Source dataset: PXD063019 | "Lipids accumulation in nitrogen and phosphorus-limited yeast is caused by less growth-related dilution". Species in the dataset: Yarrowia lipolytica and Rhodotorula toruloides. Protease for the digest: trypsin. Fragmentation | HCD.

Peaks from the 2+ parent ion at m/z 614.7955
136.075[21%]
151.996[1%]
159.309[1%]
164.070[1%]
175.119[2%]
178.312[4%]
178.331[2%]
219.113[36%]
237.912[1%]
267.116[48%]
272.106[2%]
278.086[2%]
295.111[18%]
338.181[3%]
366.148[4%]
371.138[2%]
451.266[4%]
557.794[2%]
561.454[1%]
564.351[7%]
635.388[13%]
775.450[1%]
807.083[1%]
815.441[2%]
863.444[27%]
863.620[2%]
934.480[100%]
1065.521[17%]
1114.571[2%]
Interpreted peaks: 136.075 imm Y; 175.119 y1; 267.116 a2; 295.111 b2; 338.181 y2; 366.148 b3; 371.138 int(AC[+125.0477]A); 451.266 y3; 564.351 y4; 635.388 y5; 863.444 y6; 934.480 y7; 1065.521 y8
Call: YMAC[+125.0477]ALLYR (confident)
PTMs: N-ethylmaleimide on C4; Molecular formula: C56H85N13O14S2; Theoretical neutral mass: 1227.5780 Da; Precursor error: -1.3 ppm; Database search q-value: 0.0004